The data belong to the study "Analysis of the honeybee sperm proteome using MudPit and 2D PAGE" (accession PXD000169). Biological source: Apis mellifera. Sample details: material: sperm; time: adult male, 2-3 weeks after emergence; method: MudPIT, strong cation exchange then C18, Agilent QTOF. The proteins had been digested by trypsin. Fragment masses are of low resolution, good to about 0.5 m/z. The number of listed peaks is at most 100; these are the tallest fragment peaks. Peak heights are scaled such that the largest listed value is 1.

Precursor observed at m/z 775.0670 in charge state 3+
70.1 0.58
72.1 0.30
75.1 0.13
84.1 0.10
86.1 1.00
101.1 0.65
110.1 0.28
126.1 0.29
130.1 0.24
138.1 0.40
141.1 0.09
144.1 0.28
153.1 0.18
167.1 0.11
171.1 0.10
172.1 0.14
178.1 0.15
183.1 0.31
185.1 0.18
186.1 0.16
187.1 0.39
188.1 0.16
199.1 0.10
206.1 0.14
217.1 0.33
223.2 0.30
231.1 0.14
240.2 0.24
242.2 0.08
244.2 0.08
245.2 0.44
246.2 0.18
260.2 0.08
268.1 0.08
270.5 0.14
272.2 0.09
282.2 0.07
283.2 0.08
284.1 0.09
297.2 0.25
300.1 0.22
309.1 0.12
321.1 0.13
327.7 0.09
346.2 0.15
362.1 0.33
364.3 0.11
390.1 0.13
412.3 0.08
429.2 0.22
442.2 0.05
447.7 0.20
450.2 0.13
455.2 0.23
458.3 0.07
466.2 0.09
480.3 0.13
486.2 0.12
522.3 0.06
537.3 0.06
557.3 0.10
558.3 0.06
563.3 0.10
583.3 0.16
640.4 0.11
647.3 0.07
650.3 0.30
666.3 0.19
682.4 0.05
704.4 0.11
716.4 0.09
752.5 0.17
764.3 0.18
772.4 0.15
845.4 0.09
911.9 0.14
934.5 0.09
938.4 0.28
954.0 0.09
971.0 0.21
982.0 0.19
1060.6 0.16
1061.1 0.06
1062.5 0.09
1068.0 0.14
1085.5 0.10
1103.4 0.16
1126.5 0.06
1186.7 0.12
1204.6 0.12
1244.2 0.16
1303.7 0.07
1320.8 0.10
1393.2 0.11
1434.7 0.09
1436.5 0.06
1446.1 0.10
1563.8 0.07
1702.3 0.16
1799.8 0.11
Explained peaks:
| m/z | ion |
|---|---|
| 390.1 | y4 |
| 1062.5 | y20++ |
| 1126.5 | y21++ |
| 101.1 | b2++ |
| 300.1 | b6++ |
| 364.3 | b7++ |
| 1068.0 | b20++ |
| 171.1 | y2-H2O |
| 183.1 | b2-NH3 |
| 283.2 | b3-H2O |
| 284.1 | b3-NH3 |
| 172.1 | a2 |
| 458.3 | a5 |
| 486.2 | b5 or y5-NH3 |
| 70.1 | immonium P |
| 86.1 | immonium L/I |
Best candidate: AKTGQLKPEEFQGGTFTISNLG
Chance of being right: 75%